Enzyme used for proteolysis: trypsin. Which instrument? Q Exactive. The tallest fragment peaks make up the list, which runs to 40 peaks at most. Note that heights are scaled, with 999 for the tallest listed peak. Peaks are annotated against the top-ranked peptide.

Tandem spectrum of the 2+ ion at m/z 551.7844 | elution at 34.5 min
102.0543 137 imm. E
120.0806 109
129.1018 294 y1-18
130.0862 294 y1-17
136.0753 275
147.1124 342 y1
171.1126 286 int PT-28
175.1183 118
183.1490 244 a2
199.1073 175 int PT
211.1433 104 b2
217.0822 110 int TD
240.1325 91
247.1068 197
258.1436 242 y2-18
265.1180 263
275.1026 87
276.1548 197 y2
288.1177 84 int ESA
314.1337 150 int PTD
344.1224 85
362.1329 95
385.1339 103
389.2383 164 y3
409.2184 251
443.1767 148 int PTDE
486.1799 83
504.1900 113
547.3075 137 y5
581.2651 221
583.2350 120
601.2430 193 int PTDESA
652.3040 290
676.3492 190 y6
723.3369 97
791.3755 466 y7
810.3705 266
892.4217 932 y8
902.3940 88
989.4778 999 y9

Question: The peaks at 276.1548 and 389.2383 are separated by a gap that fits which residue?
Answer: Measured gap 113.0835 versus residue mass 113.0841: a match to leucine or isoleucine (L/I).

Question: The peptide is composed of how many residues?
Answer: Length: 10 residues.

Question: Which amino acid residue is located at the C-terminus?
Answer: Lysine, symbol K.

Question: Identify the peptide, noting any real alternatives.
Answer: LPTDESAIEK, probability 99%

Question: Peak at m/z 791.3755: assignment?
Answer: m/z 791.3755 = y7; the last 7 residues (DESAIEK), charge 1+.

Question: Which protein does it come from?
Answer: Uncharacterized protein (HMPREF9195_01223, A0AA87NUK7, Treponema medium), residues 137 to 146.

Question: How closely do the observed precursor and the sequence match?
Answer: Expected m/z 551.7850; deviation -1.0 ppm.

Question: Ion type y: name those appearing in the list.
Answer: y1, y2, y3, y5, y6, y7, y8 and y9.